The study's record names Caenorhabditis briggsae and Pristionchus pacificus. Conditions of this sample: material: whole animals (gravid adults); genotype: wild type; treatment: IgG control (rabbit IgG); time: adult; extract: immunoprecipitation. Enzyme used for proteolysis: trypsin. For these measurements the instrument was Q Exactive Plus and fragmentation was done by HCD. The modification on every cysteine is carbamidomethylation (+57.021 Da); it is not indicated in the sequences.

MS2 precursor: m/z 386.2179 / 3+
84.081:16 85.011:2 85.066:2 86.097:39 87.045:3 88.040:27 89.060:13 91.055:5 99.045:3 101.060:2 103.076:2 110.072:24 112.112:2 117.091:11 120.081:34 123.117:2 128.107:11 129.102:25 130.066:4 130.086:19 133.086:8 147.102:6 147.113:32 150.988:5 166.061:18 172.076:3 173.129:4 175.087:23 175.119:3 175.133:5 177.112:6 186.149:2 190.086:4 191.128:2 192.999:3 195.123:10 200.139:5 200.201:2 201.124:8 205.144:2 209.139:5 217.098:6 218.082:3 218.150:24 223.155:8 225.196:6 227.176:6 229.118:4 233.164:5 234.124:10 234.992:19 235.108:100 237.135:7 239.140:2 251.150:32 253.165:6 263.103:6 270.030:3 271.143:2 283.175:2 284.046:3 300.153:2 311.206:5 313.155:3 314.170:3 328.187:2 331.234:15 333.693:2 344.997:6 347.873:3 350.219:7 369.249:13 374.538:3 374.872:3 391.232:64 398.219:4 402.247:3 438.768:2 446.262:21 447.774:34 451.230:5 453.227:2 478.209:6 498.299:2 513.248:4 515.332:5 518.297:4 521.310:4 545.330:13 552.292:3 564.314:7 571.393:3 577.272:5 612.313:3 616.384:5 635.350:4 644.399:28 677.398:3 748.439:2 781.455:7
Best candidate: DFIHVVDLAK
Estimated probability: 0.99
Alternative assignments: none close
Precursor mass error: +2.6 ppm; Share of listed intensity explained: 66%; Cleavages seen: 9 of 9; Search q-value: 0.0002; Stretches of unproven order: none
Fragment annotation: 147.113 [y1 +K], 218.150 [y2 +A], 331.234 [y3 +L], 446.262 [y4 +D], 545.330 [y5 +V], 644.399 [y6 +V], 781.455 [y7 +H], 391.232 [y7²⁺], 447.774 [y8²⁺ +I], 521.310 [y9²⁺ +F], 347.873 [y9³⁺], 263.103 [b2 +DF], 513.248 [b4 +IH], 612.313 [b5 +V], 129.102 [y1-H2O], 130.086 [y1-NH3], 200.139 [y2-H2O], 201.124 [y2-NH3], 438.768 [y8-H2O²⁺], 88.040 [a1], 235.108 [a2], 209.139 [int. HV-CO], 223.155 [int. IH-CO], 229.118 [int. DL], 237.135 [int. HV], 251.150 [int. IH], 300.153 [int. DLA], 314.170 [int. VVD], 328.187 [int. VDL], 350.219 [int. IHV], 398.219 [int. FIH], 451.230 [int. HVVD], 84.081 [Imm-K-NH3], 86.097 [Imm-L/I], 110.072 [Imm-H], 120.081 [Imm-F]